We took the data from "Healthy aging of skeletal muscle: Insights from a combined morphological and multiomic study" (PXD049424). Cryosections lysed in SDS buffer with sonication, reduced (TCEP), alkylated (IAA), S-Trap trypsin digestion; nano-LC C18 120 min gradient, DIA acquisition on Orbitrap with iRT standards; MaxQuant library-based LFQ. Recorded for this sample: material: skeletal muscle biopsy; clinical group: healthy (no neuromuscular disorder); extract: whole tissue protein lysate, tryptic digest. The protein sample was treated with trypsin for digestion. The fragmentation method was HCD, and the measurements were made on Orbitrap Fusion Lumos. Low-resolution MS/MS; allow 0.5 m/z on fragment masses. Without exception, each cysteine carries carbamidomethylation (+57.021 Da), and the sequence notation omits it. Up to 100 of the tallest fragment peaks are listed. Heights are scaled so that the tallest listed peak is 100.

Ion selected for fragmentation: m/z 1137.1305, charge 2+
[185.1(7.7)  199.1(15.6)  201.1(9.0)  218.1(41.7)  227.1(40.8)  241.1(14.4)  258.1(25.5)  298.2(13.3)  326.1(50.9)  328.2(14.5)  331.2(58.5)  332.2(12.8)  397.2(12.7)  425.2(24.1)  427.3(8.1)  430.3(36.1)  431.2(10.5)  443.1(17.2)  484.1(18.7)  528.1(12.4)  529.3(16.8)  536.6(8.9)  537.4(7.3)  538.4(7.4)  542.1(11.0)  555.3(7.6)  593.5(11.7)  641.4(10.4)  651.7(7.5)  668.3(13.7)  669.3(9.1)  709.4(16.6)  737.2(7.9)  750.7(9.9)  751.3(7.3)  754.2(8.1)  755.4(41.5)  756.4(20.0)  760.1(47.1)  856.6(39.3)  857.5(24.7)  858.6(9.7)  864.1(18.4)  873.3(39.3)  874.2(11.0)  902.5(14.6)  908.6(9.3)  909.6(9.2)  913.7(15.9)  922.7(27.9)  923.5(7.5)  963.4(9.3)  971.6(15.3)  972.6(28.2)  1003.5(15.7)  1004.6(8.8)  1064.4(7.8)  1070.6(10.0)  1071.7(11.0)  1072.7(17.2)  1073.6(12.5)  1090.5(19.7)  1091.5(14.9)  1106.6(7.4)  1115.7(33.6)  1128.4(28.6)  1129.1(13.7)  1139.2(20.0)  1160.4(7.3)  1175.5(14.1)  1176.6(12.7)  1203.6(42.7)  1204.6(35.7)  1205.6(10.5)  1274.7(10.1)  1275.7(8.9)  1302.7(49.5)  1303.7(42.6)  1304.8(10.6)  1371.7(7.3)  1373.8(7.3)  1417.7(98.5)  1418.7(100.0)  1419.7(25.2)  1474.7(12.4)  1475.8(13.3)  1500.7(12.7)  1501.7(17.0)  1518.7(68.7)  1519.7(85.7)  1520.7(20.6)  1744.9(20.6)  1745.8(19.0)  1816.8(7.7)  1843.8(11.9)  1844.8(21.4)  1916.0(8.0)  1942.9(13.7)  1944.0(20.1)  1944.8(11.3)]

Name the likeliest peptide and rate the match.
  TRPEALSFTSIVDTPEVVLAK, probability 0.90

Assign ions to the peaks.
* 201.1 = y2-NH3
* 218.1 = y2
* 241.1 = b2-NH3
* 258.1 = b2
* 331.2 = y3
* 430.3 = y4
* 431.2 = y4 M+1
* 484.1 = b4
* 529.3 = y5
* 538.4 = b5-NH3
* 555.3 = b5
* 641.4 = y6-NH3
* 668.3 = b6
* 709.4 = b13²⁺
* 737.2 = b7-H2O
* 755.4 = b7 or y7
* 760.1 = y14²⁺ or b14²⁺
* 856.6 = y8
* 857.5 = y8 M+1
* 902.5 = b8
* 922.7 = b17²⁺
* 971.6 = y9
* 1003.5 = b9
* 1004.6 = b9 M+1
* 1070.6 = y10
* 1090.5 = b10
* 1091.5 = b10 M+1
* 1203.6 = b11
* 1204.6 = b11 M+1
* 1274.7 = a12
* 1302.7 = b12
* 1303.7 = b12 M+1
* 1371.7 = y13
* 1417.7 = b13
* 1418.7 = b13 M+1
* 1500.7 = b14-H2O
* 1518.7 = b14 or y14
* 1744.9 = b16
* 1745.8 = b16 M+1
* 1843.8 = b17
* 1942.9 = b18
* 1944.0 = b18 M+1